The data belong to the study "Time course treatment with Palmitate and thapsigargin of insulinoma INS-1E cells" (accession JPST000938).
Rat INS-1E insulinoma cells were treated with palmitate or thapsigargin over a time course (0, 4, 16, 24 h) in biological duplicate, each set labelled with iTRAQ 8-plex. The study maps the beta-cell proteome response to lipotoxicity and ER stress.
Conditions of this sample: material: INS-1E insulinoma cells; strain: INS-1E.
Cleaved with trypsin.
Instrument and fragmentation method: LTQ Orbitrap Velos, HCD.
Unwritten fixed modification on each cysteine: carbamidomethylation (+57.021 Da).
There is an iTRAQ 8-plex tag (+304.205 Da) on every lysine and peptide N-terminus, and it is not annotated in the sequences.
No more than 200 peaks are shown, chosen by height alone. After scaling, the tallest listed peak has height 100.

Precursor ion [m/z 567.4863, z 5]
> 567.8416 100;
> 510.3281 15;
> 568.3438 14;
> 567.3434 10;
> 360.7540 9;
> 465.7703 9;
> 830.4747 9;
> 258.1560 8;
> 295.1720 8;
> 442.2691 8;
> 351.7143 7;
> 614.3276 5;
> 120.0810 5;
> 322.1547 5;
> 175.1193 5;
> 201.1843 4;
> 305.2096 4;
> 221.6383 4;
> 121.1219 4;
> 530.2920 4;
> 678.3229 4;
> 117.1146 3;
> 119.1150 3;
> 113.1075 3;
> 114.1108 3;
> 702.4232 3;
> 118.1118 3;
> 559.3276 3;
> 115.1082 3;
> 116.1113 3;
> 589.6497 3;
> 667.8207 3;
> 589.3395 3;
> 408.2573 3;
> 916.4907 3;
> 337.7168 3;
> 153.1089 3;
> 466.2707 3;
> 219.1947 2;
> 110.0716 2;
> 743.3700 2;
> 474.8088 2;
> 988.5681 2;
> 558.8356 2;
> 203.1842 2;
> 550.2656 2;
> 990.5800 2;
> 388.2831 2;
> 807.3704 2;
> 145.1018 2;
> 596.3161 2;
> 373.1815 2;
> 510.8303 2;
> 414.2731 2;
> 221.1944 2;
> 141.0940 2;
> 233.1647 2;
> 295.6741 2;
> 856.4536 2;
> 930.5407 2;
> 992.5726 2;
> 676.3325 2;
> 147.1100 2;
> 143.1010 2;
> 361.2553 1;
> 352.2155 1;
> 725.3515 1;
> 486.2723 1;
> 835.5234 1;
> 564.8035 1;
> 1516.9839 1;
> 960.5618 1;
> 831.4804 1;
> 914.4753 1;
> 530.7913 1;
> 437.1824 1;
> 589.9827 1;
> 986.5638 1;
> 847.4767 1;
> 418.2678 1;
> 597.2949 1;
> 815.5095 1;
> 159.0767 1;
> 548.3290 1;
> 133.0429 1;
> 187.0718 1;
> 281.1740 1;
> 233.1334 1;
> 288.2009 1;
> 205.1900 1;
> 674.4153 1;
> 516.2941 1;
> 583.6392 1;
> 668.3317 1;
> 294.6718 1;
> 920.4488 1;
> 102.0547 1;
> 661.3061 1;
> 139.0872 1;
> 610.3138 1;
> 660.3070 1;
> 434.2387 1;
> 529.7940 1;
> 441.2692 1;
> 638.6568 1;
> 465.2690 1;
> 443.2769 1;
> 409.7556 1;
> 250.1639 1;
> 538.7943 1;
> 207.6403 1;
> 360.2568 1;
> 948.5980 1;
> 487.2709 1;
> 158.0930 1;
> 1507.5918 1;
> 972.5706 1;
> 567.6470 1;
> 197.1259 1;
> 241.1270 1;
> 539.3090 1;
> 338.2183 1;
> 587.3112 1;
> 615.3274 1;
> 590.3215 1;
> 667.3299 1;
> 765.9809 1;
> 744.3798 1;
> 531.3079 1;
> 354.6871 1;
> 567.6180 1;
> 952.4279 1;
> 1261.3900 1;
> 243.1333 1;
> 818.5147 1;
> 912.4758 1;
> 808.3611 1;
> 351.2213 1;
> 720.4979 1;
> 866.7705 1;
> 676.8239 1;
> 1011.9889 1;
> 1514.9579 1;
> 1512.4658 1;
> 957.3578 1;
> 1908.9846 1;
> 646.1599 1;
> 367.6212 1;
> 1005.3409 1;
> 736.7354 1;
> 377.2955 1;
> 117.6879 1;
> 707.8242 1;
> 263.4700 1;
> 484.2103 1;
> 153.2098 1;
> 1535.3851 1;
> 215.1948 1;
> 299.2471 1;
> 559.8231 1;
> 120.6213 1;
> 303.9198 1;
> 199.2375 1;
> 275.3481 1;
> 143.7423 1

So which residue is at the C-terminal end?
Arginine, written R.

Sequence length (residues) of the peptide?
The peptide is 17 residues long.

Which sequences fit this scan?
HFILDECDKM[+15.9949]LEQLDM[+15.9949]R
Confidence: almost certain, 99%
Runners-up: nothing close

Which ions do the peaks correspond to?
102.0547 → imm(E)
110.0716 → imm(H)
113.1075 → tag reporter
114.1108 → tag reporter
115.1082 → tag reporter
116.1113 → tag reporter
117.1146 → tag reporter
118.1118 → tag reporter
119.1150 → tag reporter
121.1219 → tag reporter
133.0429 → imm(C(cam))
158.0930 → y1-NH3
175.1193 → y1
221.6383 → b1^2
258.1560 → y2-CH4SO
295.1720 → b2^2
295.6741 → b2^2 iso1
305.2096 → intact tag
322.1547 → y2
351.7143 → b3^2
352.2155 → b3^2 iso1
373.1815 → y3-CH4SO
408.2573 → b4^2
414.2731 → a1
437.1824 → y3
442.2691 → b1
443.2769 → b1 iso1
465.7703 → b5^2
466.2707 → b5^2 iso1
486.2723 → y4-CH4SO
487.2709 → y4-CH4SO iso1
530.2920 → b6^2
530.7913 → b6^2 iso1
550.2656 → y4
589.3395 → b2
589.6497 → b9^3
589.9827 → b9^3 iso1
590.3215 → b9^3 iso2
610.3138 → b7^2
614.3276 → y5-CH4SO
615.3274 → y5-CH4SO iso1
638.6568 → b10^3
660.3070 → y5-H2O
661.3061 → y5-NH3
667.8207 → b8^2
668.3317 → b8^2 iso1
678.3229 → y5
702.4232 → b3
743.3700 → y6-CH4SO
744.3798 → y6-CH4SO iso1
807.3704 → y6
808.3611 → y6 iso1
815.5095 → b4
856.4536 → y7-CH4SO
920.4488 → y7
930.5407 → b5

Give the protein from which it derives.
Spliceosome RNA helicase Ddx39b (Ddx39b, Q63413, Rattus norvegicus), residues 192 to 208.